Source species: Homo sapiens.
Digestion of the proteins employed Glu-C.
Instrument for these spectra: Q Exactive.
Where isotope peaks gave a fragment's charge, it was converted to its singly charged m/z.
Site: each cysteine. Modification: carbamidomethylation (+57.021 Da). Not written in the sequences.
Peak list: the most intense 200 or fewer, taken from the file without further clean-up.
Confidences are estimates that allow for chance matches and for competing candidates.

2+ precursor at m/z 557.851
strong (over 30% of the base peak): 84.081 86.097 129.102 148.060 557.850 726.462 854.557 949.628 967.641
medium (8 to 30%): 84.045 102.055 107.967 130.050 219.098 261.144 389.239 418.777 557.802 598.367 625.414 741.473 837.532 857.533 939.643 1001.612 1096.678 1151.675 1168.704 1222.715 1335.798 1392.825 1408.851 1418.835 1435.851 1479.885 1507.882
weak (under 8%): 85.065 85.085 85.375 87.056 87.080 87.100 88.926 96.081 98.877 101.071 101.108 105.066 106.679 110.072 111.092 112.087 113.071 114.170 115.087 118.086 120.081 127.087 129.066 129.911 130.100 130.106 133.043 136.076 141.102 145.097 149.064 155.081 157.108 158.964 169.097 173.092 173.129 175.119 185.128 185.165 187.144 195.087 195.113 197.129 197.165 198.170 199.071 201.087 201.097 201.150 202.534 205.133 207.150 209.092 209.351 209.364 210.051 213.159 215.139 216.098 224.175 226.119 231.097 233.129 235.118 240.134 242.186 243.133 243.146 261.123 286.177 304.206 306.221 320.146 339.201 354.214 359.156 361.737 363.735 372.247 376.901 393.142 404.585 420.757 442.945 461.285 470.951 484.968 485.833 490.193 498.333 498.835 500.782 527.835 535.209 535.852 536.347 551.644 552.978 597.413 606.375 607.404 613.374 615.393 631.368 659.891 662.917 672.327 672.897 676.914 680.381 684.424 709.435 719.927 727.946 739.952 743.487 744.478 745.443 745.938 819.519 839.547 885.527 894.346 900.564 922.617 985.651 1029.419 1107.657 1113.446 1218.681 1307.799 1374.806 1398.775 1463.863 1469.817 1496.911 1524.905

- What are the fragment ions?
  148.06 y1
261.14 y2
389.24 y3
900.56 y7
1001.61 y8
215.14 b2
598.37 b5
726.46 b6
363.74 b6^2
854.56 b7
967.64 b8
130.05 y1-H2O
243.13 y2-H2O
197.13 b2-H2O
354.21 b3-NH3
709.44 b6-NH3
837.53 b7-NH3
418.78 b7-H2O^2
949.63 b8-H2O
187.14 a2
939.64 a8
557.85 precursor^2
242.19 internal KI
243.15 internal NK
84.05 immonium E-H2O
84.08 immonium K-NH3
86.10 immonium L/I
87.06 immonium N
101.11 immonium K
102.06 immonium E
112.09 immonium R-NH3
85.09 immonium K-NH3 isotope
87.10 immonium L/I isotope
149.06 y1 isotope

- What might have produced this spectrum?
  ITRINKKIE
ID confidence: near certain

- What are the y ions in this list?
  y1, y2, y3, y7 and y8.

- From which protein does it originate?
  Beta-casein (CSN2, P02666, Bos taurus), residues 38 to 46.

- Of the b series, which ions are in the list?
  b2, b5, b6, b7 and b8.